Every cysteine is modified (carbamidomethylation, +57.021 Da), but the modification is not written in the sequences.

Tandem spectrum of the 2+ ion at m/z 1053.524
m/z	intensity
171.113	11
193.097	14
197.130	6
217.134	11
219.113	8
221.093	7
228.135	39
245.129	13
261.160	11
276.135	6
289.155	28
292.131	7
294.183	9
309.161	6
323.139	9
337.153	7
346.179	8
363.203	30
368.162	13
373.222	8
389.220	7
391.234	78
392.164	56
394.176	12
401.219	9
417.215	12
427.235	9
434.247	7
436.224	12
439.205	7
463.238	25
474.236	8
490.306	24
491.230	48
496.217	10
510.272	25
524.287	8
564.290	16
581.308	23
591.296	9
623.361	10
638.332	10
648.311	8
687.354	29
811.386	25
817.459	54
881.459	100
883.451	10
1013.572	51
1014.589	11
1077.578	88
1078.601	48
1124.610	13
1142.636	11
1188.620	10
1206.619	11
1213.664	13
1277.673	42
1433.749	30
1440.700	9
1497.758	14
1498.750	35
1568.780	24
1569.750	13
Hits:
1. GLGYFAGYAEPVPFM[Oxidation]VPFK - 99%
Calculated monoisotopic mass: 2105.0332 Da; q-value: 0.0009
Fragment matches: 171.113 (b2); 228.135 (b3); 276.135 (internal-FAG); 292.131 (internal-AGY); 294.183 (y2); 368.162 (internal-GYF); 373.222 (y3-H2O); 391.234 (y3); 392.164 (internal-PFM[Oxidation]); 490.306 (y4); 491.230 (internal-VPFM[Oxidation]); 591.296 (b6-H2O); 648.311 (b7-H2O); 687.354 (internal-PVPFM[Oxidation]V); 811.386 (b8-H2O); 817.459 (y7-CH4SO); 881.459 (y7); 1077.578 (y9); 1188.620 (y10-H2O); 1206.619 (y10); 1213.664 (y11-CH4SO); 1277.673 (y11); 1433.749 (y13-CH4SO); 1440.700 (y12); 1497.758 (y13); 1568.780 (y14)

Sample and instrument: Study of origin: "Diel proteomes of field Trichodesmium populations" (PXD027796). Experimental condition: organism: Trichodesmium; material: colonies of mixed morphology; setting: open ocean surface, subtropical Atlantic; extract: SDS protein extract, tryptic digest. Proteins were proteolysed with trypsin. Acquisition was done on Q Exactive HF.